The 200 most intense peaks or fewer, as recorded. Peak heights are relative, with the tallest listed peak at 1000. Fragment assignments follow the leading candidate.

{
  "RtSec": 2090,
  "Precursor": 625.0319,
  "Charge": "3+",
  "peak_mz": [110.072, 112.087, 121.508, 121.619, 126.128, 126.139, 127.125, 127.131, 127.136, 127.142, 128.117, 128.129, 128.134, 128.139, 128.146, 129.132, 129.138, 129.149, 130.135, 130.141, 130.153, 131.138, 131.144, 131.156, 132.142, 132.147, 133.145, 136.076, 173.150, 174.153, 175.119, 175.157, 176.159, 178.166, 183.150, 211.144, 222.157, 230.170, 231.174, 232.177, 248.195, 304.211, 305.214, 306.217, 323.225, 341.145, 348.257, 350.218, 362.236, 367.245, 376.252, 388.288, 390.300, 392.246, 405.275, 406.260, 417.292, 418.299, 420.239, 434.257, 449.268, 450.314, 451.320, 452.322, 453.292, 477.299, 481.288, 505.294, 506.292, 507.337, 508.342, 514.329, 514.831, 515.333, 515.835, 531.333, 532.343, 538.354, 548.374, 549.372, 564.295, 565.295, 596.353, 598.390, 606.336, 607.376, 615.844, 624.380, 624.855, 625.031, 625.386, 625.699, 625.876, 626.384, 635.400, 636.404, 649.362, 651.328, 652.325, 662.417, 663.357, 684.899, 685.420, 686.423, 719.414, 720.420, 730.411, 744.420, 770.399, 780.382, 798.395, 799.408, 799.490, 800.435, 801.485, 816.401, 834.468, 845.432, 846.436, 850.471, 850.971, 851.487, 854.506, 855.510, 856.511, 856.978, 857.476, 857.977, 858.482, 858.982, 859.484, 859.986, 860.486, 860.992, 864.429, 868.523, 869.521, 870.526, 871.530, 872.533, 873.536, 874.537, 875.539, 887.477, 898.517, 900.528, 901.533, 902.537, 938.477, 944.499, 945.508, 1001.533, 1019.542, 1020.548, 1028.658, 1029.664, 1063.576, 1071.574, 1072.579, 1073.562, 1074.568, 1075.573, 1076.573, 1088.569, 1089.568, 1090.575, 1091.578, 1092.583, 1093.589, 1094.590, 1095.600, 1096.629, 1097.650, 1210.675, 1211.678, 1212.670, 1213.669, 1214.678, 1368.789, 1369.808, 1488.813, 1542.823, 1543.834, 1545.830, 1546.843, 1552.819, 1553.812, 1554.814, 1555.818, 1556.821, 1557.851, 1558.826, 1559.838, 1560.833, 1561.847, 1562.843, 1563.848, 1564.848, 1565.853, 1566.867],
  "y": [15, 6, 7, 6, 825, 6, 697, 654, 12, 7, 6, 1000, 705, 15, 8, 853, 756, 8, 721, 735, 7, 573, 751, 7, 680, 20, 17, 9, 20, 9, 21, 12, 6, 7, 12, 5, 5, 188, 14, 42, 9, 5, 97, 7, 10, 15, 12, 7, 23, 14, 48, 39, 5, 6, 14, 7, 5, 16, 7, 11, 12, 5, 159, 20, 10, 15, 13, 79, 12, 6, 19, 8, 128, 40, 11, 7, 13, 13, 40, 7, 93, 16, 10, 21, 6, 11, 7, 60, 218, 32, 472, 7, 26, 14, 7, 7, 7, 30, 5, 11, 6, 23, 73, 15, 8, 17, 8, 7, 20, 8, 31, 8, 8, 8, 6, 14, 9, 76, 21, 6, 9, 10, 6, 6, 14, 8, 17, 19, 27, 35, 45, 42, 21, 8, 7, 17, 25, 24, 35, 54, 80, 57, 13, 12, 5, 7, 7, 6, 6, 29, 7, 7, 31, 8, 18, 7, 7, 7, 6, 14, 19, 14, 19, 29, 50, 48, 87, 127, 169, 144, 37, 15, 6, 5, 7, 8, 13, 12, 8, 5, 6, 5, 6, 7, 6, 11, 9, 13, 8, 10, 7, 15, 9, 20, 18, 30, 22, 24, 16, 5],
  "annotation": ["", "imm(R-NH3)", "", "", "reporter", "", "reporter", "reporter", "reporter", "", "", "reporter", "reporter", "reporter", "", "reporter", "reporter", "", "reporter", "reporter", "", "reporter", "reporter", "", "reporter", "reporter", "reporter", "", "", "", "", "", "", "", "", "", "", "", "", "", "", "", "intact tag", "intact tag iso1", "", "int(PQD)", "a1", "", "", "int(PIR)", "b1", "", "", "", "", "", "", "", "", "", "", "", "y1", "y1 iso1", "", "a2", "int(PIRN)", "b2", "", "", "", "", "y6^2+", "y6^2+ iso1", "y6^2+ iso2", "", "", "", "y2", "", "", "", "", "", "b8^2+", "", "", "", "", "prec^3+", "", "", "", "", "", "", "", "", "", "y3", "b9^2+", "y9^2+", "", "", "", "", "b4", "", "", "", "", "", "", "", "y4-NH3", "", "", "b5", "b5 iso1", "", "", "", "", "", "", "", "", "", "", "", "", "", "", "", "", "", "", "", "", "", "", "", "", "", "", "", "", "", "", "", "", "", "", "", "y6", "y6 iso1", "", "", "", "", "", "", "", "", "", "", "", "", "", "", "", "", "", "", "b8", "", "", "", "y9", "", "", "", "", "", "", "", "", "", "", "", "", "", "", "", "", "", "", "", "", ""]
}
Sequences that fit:
1. [TMTpro]-AEPQDPIRNPK[TMTpro] [0.99]
Calculated mass: 1872.0714 Da
Measured neutral mass: 1872.074 Da

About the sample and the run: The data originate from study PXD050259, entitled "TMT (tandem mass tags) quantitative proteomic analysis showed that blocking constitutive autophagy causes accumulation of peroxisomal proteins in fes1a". Species of origin: Arabidopsis thaliana. Recorded for this sample: material: seedlings; medium: MS solid medium. Protein cleavage by trypsin. The fragmentation method was HCD, and the measurements were made on Q Exactive HF.